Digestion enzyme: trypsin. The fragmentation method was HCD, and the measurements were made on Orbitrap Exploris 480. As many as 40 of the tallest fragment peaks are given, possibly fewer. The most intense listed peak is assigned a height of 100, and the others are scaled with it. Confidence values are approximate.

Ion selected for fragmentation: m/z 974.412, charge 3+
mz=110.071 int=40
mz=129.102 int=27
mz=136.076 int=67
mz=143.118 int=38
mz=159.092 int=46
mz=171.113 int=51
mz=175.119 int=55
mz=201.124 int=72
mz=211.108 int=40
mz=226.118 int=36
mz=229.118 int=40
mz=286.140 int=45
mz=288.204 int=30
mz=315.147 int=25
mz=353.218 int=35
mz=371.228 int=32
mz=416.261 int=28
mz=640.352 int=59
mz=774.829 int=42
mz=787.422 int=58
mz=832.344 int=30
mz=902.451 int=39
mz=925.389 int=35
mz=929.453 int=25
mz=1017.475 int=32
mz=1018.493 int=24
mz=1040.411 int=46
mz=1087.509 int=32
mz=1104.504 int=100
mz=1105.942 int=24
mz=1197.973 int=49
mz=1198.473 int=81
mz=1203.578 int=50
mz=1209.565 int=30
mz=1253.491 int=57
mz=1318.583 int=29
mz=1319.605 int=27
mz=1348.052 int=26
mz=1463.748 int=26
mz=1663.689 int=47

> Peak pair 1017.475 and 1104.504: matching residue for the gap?
The gap is 87.029, which matches serine (S), residue mass 87.032.

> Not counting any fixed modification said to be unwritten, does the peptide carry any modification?
No, nothing to report.

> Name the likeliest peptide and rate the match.
EVGLQWEDDWDDDDVSDDFSHQLR
Estimated probability: 0.99
Not ruled out: none

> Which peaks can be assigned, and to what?
110.071 -> H immonium | 143.118 -> internal GL-CO | 159.092 -> W immonium | 171.113 -> internal GL | 175.119 -> y1 | 201.124 -> a2 | 211.108 -> b2-H2O | 229.118 -> b2 | 286.140 -> b3 | 288.204 -> y2 | 315.147 -> internal QW | 416.261 -> y3 | 640.352 -> y5 | 774.829 -> y13^2+ | 787.422 -> y6 | 832.344 -> y14^2+ | 902.451 -> y7 | 925.389 -> y15^2+ | 1017.475 -> y8 | 1040.411 -> y17^2+ | 1104.504 -> y9 | 1197.973 -> y19^2+ | 1198.473 -> y19^2+ isotope | 1203.578 -> y10 | 1253.491 -> b21^2+ | 1663.689 -> y14

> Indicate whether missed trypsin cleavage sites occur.
None were missed.

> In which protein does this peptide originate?
26S proteasome complex subunit SEM1 (DARMORV10_A02P23950.1, A0A816X1K5, Brassica napus), residues 85 to 108; the same sequence is also encoded elsewhere (other genes: 2).